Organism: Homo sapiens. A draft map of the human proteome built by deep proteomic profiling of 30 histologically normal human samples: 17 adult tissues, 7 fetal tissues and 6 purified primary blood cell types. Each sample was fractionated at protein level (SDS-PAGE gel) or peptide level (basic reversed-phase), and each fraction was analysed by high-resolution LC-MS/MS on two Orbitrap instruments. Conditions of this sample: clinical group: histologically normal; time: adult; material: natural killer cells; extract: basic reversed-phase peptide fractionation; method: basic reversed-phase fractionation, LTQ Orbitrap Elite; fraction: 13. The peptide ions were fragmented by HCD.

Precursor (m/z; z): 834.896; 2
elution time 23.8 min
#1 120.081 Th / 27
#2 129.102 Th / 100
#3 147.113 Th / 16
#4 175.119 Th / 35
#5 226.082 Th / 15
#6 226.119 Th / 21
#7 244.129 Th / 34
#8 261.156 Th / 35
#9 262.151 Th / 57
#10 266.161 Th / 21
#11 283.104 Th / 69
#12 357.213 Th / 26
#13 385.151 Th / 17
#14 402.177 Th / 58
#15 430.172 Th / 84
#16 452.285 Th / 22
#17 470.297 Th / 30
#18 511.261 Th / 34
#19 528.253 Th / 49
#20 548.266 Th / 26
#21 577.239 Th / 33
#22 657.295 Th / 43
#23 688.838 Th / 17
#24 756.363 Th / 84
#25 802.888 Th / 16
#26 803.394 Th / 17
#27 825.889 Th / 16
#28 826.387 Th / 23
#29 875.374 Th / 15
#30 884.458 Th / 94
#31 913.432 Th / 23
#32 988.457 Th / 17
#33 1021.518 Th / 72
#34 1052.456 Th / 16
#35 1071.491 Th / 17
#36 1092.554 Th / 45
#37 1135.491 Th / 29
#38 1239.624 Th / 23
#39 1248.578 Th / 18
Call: [Gln->pyro-Glu]-QNGFFAHKVEHESR (confident, 99%)
Mods: cyclisation to pyroglutamate on the N-terminus
Source protein: Arachidonate 5-lipoxygenase-activating protein (ALOX5AP, P20292)
Protein's organism: Homo sapiens
Annotated peaks: 175.119 [y1], 262.151 [y2], 528.253 [y4], 657.295 [y5], 756.363 [y6], 884.458 [y7], 1021.518 [y8], 511.261 [y8++], 1092.554 [y9], 1239.624 [y10], 226.082 [b2], 283.104 [b3], 430.172 [b4], 577.239 [b5], 913.432 [b8], 402.177 [a4], 825.889 [p-H2O++], 826.387 [p-NH3++], 266.161 [internal HK], 357.213 [internal KVE], 120.081 [F immonium]